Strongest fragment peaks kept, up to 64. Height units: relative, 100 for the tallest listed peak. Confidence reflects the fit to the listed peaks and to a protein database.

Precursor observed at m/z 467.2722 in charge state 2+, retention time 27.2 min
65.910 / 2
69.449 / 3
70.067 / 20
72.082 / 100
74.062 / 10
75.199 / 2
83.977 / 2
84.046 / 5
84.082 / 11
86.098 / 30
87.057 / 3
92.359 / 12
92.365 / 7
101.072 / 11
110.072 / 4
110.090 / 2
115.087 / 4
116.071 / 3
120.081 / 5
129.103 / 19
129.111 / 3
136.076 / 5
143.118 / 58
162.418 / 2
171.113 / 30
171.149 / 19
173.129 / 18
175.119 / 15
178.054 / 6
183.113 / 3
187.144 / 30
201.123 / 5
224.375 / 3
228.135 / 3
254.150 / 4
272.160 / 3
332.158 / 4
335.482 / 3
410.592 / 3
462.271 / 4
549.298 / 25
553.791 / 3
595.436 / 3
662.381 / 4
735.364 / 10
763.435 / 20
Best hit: AVTLSLSSR
Certainty: 98%
Modifications: none
Molecular formula: C39H72N12O14
Matched intensity: 60%
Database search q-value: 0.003
From protein: Mucin-5AC (LOC106562293, A0ABM3CII3)
Protein's organism: Salmo salar
Neutral mass: 932.530 Da
Order not shown by the fragments: A1-V2, L6-S8
Labelled peaks: imm(V) at 72.082, a2 at 143.118, imm(L/I) at 86.098, b2 at 171.113, y5 at 549.298, y7 at 763.435, int(VT-CO) at 173.129, y1 at 175.119, int(VT) at 201.123, b3-H2O at 254.150, y6 at 662.381, y4 at 462.271, y3-NH3 at 332.158, b3 at 272.160, int(VT-H2O) at 183.113

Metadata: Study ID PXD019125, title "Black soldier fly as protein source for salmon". The sample material stems from Salmo salar. The study tested how diets with graded levels of black soldier fly larvae meal or paste, replacing part of the protein of a fishmeal and plant protein control diet, affect gut health, immune response and the skin mucus proteome of pre-smolt Atlantic salmon. Seven diets (two controls, three larvae meal levels, two larvae paste levels) were fed to triplicate tanks for seven weeks, and skin mucus from three fish per diet was analysed by label-free proteomics. Sample details: material: skin mucus; time: 7 weeks of feeding. The protease here was trypsin. MS/MS on Q Exactive, fragmentation by HCD.